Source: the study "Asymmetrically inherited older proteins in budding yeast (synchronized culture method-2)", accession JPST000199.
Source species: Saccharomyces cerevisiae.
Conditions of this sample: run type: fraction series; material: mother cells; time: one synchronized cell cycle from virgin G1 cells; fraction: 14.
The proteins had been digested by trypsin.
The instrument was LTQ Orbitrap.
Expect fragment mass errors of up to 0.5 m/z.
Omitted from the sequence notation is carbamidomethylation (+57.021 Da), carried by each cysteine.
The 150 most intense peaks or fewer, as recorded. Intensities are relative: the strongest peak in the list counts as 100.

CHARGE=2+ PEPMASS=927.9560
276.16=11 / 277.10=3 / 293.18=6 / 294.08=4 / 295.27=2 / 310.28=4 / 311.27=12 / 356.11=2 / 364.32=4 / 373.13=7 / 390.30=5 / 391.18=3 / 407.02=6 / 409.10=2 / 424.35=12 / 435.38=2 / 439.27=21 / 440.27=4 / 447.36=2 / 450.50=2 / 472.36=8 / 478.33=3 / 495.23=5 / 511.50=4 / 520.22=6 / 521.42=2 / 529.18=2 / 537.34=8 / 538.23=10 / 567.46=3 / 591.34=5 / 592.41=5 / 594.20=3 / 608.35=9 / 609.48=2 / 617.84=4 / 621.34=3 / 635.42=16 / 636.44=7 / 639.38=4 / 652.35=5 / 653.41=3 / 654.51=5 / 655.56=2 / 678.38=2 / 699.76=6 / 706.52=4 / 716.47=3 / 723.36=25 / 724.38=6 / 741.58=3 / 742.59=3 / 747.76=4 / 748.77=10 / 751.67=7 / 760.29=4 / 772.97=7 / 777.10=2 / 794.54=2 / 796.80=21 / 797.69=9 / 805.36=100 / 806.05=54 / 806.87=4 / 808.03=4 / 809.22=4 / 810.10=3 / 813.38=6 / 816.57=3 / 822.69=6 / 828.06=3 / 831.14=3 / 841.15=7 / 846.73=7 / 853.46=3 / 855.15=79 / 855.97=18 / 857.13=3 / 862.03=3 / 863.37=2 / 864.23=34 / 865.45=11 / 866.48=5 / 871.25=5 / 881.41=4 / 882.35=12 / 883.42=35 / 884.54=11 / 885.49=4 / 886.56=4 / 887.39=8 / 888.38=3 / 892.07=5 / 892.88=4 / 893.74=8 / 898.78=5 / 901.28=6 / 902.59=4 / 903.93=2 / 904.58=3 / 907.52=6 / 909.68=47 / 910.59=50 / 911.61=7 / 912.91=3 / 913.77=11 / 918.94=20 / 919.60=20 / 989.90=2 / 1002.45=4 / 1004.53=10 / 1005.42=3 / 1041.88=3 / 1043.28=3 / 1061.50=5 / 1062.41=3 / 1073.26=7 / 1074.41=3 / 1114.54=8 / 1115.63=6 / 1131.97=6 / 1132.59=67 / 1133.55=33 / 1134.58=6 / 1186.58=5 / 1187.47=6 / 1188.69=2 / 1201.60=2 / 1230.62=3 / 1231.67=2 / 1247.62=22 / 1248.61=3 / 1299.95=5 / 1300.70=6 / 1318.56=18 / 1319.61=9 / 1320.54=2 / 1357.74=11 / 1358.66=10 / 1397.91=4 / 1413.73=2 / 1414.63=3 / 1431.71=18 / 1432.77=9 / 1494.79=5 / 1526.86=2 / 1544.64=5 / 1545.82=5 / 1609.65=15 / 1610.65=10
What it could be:
1. NPVILADACCSRHDVK	0.99
PTMs: only the fixed ones | Elemental formula: C76H127N25O25S2 | Calculated monoisotopic mass: 1853.8876 Da | Error: +5.3 ppm | Share of listed intensity explained: 41% | Bond coverage: 12 of 15 | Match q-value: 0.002 | Protein: Pyruvate decarboxylase isozyme 1 (PDC1, P06169) | Protein positions: 213-228 | Order not shown by the fragments: N1-V3
Ion assignments:
293.18: b3-H2O
311.27: b3
424.35: b4
537.34: b5
591.34: b6-NH3
608.35: b6
609.48: b6 13C
654.51: y5
655.56: y5 13C
706.52: b7-NH3
723.36: b7 or y6-H2O
741.58: y6
794.54: b8
805.36: b14 2+
855.15: b15 2+
918.94: prec-H2O 2+
1061.50: y8
1062.41: y8 13C
1114.54: b10
1132.59: y9
1133.55: y9 13C
1201.60: b11
1247.62: y10
1248.61: y10 13C
1300.70: y11-H2O
1318.56: y11
1319.61: y11 13C
1357.74: b12
1358.66: b12 13C
1413.73: y12-H2O
1431.71: y12
1432.77: y12 13C
1494.79: b13
1526.86: y13-H2O
1609.65: b14
1610.65: b14 13C